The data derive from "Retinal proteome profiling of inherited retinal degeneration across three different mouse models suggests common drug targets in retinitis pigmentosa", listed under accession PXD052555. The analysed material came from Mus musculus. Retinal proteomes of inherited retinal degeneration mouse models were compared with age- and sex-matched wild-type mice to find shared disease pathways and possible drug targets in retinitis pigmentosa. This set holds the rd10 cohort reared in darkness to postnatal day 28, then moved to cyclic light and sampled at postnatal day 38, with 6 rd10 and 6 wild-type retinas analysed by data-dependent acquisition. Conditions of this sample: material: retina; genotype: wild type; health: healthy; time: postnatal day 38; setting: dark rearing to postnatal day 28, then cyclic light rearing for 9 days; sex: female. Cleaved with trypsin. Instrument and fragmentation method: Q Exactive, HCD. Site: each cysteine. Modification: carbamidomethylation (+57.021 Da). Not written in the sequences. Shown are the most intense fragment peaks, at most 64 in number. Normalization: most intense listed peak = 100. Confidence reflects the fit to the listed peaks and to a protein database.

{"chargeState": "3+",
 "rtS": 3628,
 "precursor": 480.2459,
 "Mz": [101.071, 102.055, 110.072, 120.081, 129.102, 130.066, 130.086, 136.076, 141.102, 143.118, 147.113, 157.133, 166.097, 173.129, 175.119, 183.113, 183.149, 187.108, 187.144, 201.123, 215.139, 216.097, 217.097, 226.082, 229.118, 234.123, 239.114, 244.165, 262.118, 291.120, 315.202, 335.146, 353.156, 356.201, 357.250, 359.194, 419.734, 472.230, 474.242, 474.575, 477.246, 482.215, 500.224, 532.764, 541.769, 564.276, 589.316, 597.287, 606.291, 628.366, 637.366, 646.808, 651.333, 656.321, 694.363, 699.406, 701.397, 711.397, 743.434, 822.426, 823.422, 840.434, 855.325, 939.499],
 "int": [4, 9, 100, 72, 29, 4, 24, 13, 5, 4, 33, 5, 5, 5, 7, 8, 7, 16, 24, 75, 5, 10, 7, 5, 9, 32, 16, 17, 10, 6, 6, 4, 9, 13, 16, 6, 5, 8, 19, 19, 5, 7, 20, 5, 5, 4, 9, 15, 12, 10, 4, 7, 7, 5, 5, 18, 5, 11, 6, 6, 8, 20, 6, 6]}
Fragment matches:
147.113: y1
711.397: y5
356.201: y5++
840.434: y6
939.499: y7
651.333: y10++
239.114: b2
353.156: b3
500.224: b4
646.808: b10++
129.102: y1-H2O
130.086: y1-NH3
694.363: y5-NH3
822.426: y6-H2O
335.146: b3-H2O
482.215: b4-H2O
564.276: b9-H2O++
472.230: a4
474.242: parent-H2O+++
474.575: parent-NH3+++
201.123: internal VE-CO
216.097: internal TN
229.118: internal VE
234.123: internal NF-CO
262.118: internal NF
102.055: immonium E
110.072: immonium H
120.081: immonium F
Match: HTNFVEFRNFK
Posterior probability: 99%
Other candidates: none close
Modifications: none; Theoretical neutral mass: 1437.7153 Da; Precursor mass error: +0.4 ppm; Bond coverage: 7 of 10; Taxon: Mus musculus; Precursor neutral mass: 1437.716 Da